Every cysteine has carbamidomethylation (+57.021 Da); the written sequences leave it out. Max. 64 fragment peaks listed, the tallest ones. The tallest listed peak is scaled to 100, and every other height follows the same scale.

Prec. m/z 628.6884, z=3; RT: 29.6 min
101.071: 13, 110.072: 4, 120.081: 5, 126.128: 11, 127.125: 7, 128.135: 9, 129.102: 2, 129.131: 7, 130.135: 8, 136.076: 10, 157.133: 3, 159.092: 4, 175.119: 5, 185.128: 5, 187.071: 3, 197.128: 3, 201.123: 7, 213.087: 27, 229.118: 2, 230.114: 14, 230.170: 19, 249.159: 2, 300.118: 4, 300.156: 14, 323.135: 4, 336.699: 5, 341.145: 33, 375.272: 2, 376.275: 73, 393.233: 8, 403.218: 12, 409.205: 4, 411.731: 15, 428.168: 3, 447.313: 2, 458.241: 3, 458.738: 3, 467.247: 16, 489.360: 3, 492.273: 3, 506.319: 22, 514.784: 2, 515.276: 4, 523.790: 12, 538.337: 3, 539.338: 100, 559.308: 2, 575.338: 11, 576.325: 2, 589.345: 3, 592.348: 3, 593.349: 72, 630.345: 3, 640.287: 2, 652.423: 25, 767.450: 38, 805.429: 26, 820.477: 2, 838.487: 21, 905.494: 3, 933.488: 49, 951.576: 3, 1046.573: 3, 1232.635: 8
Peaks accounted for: 805.429 [y(7)], 403.218 [y(7)++], 933.488 [y(8)], 467.247 [y(8)++], 1046.573 [y(9)], 523.790 [y(9)++], 559.308 [y(10)++], 1232.635 [y(11)], 129.102 [y(1)-H2O], 458.241 [y(8)-H2O++], 458.738 [y(8)-NH3++], 514.784 [y(9)-H2O++], 515.276 [y(9)-NH3++], 538.337 [b(5)-NH3], 300.156 [internal-N[Deamidated]AI], 101.071 [imm. Q]
Peptide call: TARLIPN[Deamidated]AIQIVTESEK
Estimated confidence: possible, 55%
Not ruled out: another sequence or form (possible, 45%)

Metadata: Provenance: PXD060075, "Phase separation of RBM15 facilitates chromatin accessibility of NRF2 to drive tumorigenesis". Material from Homo sapiens was analysed. The sample: extract: immunoprecipitate, in-gel digest. Proteins were proteolysed with trypsin. Instrument: Q Exactive (fragmentation by HCD).